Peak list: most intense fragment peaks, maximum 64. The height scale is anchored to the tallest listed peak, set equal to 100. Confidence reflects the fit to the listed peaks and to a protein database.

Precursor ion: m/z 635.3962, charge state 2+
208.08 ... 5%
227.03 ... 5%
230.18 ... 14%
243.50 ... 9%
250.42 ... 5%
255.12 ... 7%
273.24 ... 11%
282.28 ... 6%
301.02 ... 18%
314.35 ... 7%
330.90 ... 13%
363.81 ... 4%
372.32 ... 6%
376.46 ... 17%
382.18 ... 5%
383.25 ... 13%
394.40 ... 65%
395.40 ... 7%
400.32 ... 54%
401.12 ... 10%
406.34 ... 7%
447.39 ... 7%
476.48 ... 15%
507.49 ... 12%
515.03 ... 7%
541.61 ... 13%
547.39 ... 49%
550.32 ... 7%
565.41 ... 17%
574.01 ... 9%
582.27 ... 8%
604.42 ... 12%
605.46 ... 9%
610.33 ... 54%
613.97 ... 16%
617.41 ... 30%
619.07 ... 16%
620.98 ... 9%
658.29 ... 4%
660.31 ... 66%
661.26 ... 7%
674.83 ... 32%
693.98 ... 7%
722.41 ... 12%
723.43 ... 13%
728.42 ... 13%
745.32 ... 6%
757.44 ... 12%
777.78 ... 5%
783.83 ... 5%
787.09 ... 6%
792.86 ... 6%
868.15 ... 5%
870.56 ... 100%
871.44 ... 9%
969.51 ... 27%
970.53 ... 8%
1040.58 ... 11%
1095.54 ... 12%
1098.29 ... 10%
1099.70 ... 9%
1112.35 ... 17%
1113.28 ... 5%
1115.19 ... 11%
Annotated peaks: 610.33 = y5, 723.43 = y6 +L, 969.51 = y8 +VF, 301.02 = b1 +(tmt)-A, 547.39 = b3 +VF, 660.31 = b4 +L, 757.44 = b5 +P, 1095.54 = b8 +LPQ, 273.24 = a1, 372.32 = a2, 383.25 = y3-NH3 or b2-NH3, 400.32 = b2 or y3, 870.56 = y7 or b6, 661.26 = b4 M+1, 970.53 = y8 M+1
Peptide: (tmt)-AVFLPLPQR 99%
Modified residues: a TMT 6/10/11-plex tag on the N-terminus; Chemical formula: C58[13C]4H101N14[15N]O13; Precursor mass error: -2.3 ppm; Matched intensity: 45%; Cleavages seen: 5 of 8; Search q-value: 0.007; Protein: Secretion-regulating guanine nucleotide exchange factor (Sergef, Q80YD6)

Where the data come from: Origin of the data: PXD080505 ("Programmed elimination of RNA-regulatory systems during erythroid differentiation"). Organisms in this study: Homo sapiens and Mus musculus. The study asks how the CTLH (GID) ubiquitin ligase complex, directed by YPEL5, eliminates RNA-regulatory proteins during late erythropoiesis. These runs are the 12 basic reversed-phase fractions of one TMT-multiplexed proteomics experiment on sorted blood reticulocytes, apparently comparing mice deficient in UBE2H or MAEA (CTLH pathway components) with controls. Conditions of this sample: material: sorted blood reticulocytes; method: TMT multiplexed, SPS-MS3 with FAIMS; fraction: BPRP fraction 08. Peptides were produced with trypsin as the protease. These are CID spectra. Fragment tolerance: 0.5 m/z.